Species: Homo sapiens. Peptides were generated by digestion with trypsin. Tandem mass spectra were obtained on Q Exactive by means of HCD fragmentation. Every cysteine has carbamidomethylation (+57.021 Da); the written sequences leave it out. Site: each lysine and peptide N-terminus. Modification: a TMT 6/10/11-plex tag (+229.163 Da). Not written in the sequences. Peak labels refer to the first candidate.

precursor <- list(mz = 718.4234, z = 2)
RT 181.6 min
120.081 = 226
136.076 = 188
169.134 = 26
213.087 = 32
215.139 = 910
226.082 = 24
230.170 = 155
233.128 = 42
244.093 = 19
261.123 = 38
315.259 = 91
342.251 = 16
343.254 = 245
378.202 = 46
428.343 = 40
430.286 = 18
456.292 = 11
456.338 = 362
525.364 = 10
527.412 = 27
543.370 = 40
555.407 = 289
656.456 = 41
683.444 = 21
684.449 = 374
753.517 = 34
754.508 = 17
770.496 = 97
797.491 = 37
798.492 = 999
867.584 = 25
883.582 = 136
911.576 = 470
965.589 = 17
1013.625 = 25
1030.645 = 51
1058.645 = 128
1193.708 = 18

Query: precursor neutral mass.
1434.832 Da, found by subtracting 1.00728 from the m/z and multiplying the difference by 2.

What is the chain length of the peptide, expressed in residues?
10 residues in total.

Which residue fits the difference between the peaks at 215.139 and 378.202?
The gap equals 163.063 and corresponds to tyrosine (Y), which has a residue mass of 163.063.

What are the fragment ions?
215.139  y2 +PV
378.202  y3 +Y
343.254  b1 +I
456.338  b2 +I
555.407  b3 +V
684.449  b4 +E
798.492  b5 +N
911.576  b6 +L
1058.645  b7 +F
315.259  a1
428.343  a2
527.412  a3
656.456  a4
770.496  a5
883.582  a6
1030.645  a7
226.082  int(EN-H2O)
233.128  int(YP-CO)
244.093  int(EN)
261.123  int(YP)
120.081  Imm-F
136.076  Imm-Y
230.170  tag ion

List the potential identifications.
IIVENLFYPV
Confidence: near certain, 99%
Other candidates: none

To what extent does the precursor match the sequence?
-0.2 ppm, based on a calculated m/z of 718.4235.

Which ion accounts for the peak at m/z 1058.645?
What appears at m/z 1058.645 is b7, namely the first 7 residues (IIVENLF), charge 1+.